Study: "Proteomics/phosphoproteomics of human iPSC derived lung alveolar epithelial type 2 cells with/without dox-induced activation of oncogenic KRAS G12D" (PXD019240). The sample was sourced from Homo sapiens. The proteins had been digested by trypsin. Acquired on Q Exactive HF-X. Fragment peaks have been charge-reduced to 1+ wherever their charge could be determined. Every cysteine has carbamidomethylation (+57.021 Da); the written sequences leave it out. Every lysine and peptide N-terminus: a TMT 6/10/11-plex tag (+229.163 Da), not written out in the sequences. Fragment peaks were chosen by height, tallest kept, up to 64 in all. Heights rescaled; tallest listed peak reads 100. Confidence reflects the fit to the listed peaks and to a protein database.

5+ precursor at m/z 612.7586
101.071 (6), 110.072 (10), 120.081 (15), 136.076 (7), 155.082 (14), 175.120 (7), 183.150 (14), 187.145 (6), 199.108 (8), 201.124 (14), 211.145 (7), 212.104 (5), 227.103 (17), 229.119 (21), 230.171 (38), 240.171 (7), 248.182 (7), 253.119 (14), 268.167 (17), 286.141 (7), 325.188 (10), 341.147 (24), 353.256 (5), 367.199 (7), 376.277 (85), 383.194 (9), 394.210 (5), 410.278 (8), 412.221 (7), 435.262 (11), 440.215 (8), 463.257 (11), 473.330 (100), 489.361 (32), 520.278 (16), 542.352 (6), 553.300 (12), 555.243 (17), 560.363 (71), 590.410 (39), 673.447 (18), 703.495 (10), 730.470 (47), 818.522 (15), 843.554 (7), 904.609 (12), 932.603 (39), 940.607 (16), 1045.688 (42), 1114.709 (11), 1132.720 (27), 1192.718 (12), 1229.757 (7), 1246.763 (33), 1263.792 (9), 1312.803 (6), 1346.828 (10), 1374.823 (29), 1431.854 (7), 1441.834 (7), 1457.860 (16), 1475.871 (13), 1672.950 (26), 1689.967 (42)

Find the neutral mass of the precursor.
Evaluating 5 × (m/z − 1.00728) gives 3058.757 Da.

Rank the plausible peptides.
1. MKTILSNQTVDIPENVDITLK (secure, 99%)

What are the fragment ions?
imm Q 101.071, whole tag 230.171, PEN internal 341.147, y(1) 376.277, PENV internal 440.215, y(2) 489.361, PENVD internal 555.243, y(3) 590.410, y(4) 703.495, y(5) 818.522, a(4) 904.609, b(4) 932.603, b(5) 1045.688, b(6)-H2O 1114.709, b(6) 1132.720, b(7) 1246.763, a(8) 1346.828, b(8) 1374.823, b(9)-H2O 1457.860, b(9) 1475.871, b(11)-NH3 1672.950, b(11) 1689.967

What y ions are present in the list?
y1, y2, y3, y4 and y5.